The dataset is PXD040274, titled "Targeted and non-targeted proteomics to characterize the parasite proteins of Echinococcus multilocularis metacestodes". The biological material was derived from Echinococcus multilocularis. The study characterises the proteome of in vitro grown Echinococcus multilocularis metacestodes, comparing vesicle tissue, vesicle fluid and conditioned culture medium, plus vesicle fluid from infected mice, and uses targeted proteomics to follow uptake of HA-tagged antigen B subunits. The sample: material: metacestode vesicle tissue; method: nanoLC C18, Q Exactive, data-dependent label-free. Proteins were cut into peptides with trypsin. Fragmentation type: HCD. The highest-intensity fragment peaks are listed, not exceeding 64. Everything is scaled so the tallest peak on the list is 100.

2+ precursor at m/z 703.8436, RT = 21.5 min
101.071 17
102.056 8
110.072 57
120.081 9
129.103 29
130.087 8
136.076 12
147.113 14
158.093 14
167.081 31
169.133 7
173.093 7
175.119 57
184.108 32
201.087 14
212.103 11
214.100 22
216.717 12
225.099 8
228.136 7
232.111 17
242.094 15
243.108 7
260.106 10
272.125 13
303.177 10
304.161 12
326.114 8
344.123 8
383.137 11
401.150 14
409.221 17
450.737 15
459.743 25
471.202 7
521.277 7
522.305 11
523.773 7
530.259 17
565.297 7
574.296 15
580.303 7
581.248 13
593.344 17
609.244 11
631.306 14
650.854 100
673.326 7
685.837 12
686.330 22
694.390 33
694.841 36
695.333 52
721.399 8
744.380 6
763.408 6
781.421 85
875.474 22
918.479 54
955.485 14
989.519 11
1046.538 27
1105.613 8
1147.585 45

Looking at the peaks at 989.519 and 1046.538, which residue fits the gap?
For a gap of 57.019, the match is glycine (G), with residue mass 57.021.

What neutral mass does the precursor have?
That works out to 1405.673 Da: (m/z − 1.00728) × 2.

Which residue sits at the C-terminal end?
The residue is arginine (R).

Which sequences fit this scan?
QMTGAHSTALSFR
Confidence: near certain

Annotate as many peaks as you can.
101.071 a1; 110.072 immonium H; 120.081 immonium F; 158.093 y1-NH3; 173.093 internal TA; 175.119 y1; 225.099 internal HS; 232.111 a2; 242.094 b2-H2O; 260.106 b2; 401.150 b4-NH3; 409.221 y3; 450.737 y8-H2O(2+); 459.743 y8(2+); 471.202 b5-H2O; 522.305 y4; 523.773 y10(2+); 565.297 y11-H2O(2+); 574.296 y11(2+); 593.344 y5; 609.244 b6-NH3; 631.306 y12-NH3(2+); 694.390 y6; 694.841 p-H2O(2+); 695.333 p-NH3(2+); 763.408 y7-H2O; 781.421 y7; 918.479 y8; 989.519 y9; 1046.538 y10; 1147.585 y11

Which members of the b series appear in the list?
b2.